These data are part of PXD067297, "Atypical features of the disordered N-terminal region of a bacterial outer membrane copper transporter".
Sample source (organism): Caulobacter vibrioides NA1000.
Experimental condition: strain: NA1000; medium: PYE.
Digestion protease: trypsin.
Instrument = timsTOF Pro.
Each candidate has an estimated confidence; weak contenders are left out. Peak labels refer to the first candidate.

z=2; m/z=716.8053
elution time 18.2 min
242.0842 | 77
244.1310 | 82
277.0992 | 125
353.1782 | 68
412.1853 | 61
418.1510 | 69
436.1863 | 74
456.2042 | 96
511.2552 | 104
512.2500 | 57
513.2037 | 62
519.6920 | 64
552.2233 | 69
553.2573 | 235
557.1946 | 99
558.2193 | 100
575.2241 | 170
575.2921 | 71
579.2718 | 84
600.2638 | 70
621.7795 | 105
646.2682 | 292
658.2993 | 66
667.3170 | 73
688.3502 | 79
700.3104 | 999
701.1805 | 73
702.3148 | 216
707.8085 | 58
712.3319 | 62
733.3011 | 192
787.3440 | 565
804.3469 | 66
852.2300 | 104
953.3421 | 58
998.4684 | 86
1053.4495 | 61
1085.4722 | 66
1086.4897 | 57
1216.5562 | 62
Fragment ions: 277.0992 [y2], 700.3104 [y7], 787.3440 [y8], 1216.5562 [y13], 575.2241 [b6], 646.2682 [b7], 733.3011 [b8], 1085.4722 [b12], 707.8085 [prec-H2O++], 353.1782 [int ASPP], 456.2042 [int PASAE], 553.2573 [int PPASAE]
Candidate: SEDTAAASPPASAEE
Chance of being right: 0.90
Molecular formula: C57H89N15O28 | Calculated mass: 1431.6001 Da | Error: -2.9 ppm | Share of listed intensity explained: 57% | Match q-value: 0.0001 | Peptide ends: one end was not made by the enzyme